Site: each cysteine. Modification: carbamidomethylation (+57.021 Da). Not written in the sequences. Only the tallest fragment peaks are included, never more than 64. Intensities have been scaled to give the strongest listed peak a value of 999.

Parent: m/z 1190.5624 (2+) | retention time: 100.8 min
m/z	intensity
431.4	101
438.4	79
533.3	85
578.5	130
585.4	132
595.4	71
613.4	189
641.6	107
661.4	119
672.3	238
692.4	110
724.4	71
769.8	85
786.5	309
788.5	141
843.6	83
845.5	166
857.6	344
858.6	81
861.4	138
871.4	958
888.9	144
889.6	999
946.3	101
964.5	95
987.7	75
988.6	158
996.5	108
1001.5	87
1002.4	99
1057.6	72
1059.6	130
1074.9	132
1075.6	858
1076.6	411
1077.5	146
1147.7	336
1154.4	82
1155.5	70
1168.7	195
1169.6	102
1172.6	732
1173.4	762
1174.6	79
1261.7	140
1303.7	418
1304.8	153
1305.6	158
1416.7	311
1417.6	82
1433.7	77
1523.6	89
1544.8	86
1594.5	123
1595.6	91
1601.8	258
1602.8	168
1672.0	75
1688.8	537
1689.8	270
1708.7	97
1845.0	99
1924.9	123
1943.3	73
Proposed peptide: LCDFGVSGQLIDSMANSFVGTR[+6.0201] (prob. 99%)
Modifications: a heavy SILAC label on R22; Molecular formula: C95[13C]6H160N28O34S2; Precursor mass error: -8.1 ppm; Intensity explained: 54%; Cleavages seen: 14 of 21; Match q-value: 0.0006; Neutral mass: 2379.110 Da; Order not shown by the fragments: L1-D3, G5-V6, I11-D12, V19-R22
Peak annotations: 438.4 = y4+ | 585.4 = y5+ | 672.3 = y6+ | 786.5 = y7+ | 857.6 = y8+ | 988.6 = y9+ | 1075.6 = y10+ | 1303.7 = y12+ | 1416.7 = y13+ | 1544.8 = y14+ | 1601.8 = y15+ | 1688.8 = y16+ | 1845.0 = y18+ | 996.5 = y19++ | 692.4 = b6+ | 964.5 = b9+ | 1077.5 = b10+ | 1305.6 = b12+ | 1523.6 = b14+ | 1708.7 = b16+ | 1057.6 = y10-H2O+ | 1672.0 = y16-NH3+ | 987.7 = y19-H2O++ | 946.3 = b9-H2O+ | 1059.6 = b10-H2O+ | 1172.6 = b11-H2O+ | 1924.9 = b18-H2O+ | 858.6 = y8+ 13C | 1076.6 = y10+ 13C | 1304.8 = y12+ 13C | 1417.6 = y13+ 13C | 1602.8 = y15+ 13C | 1689.8 = y16+ 13C

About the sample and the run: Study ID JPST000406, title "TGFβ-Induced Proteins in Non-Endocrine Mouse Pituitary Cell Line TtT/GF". Organism of origin: Mus musculus. Experimental condition: strain: TtT/GF; material: cultured cells; silac mix: vehicle (light) and TGFβ (heavy); fraction: fraction 2. Cleavage enzyme: trypsin. Data acquired on LTQ Orbitrap. Fragment m/z values are accurate only to about 0.5.